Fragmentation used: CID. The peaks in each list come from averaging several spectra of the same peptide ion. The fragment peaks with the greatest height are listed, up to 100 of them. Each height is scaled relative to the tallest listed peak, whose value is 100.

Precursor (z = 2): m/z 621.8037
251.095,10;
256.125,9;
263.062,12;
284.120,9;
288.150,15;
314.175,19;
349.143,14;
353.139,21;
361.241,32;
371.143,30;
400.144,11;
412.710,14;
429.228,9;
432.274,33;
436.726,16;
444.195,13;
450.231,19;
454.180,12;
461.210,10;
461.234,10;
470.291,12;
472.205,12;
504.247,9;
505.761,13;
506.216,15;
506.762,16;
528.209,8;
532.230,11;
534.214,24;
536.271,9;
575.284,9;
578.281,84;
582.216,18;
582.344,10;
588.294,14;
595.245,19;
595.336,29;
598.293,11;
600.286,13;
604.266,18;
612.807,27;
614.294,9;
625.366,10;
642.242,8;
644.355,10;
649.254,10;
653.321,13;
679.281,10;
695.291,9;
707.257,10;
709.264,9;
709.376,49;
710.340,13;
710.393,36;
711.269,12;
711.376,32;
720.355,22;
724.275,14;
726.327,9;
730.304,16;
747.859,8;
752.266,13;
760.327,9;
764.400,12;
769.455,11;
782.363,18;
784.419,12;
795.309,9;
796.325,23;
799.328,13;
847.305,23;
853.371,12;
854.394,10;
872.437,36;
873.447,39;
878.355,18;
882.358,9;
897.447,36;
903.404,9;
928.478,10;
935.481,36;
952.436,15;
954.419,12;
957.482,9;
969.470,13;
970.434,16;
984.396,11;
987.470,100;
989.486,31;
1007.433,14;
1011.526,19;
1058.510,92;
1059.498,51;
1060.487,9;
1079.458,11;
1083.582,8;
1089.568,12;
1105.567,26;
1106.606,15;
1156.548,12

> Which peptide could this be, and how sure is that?
1. SPADYNYATLK [99%]

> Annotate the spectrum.
- 361.241: y3
- 432.274: y4
- 595.336: y5
- 709.376: y6
- 872.437: y7
- 436.726: y7++
- 987.470: y8
- 1058.510: y9
- 578.281: y10++
- 256.125: b3
- 371.143: b4
- 534.214: b5
- 882.358: b8
- 969.470: y8-H2O
- 970.434: y8-NH3
- 353.139: b4-H2O
- 1079.458: b10-NH3
- 506.216: a5
- 612.807: parent-H2O++
- 284.120: int(PAD)
- 349.143: int(NYA)
- 873.447: y7 isotope
- 1059.498: y9 isotope
- 1060.487: y9 2nd isotope

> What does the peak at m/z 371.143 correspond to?
You are looking at b4 at m/z 371.143, which corresponds to the first 4 residues (SPAD), charge 1+.